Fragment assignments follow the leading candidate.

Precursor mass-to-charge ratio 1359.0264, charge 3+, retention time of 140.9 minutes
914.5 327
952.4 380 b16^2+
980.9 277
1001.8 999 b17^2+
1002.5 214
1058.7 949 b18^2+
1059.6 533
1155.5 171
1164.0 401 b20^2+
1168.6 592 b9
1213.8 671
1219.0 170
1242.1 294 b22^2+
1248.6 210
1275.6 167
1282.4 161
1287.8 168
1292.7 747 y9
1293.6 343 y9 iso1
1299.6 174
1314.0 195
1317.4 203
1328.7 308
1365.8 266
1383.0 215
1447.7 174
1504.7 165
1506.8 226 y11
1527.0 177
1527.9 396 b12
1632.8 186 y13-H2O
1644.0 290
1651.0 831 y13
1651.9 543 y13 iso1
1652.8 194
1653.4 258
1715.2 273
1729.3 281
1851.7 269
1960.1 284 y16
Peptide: (tmt)-ALEHC(cam)GGVDFLVC(cam)SAGVNPLVGSTLGTSEQIWDK(tmt)
Confidence: probable
Elemental formula: C173[13C]8H286N44[15N]2O56S2; Theoretical neutral mass: 4074.0596 Da; Error: -0.6 ppm; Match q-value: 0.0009; Observed mass: 4074.057 Da; Order not fixed by the main ion series: A1-D9, F10-V12, C13-G16, P19-L20, T24-L25, G26-K34

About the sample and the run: The sample comes from Homo sapiens. Peptides were generated by digestion with trypsin. Instrument used: Orbitrap Fusion. Fragmentation used: CID. Fragments were measured at unit resolution, so match them within 0.5 m/z.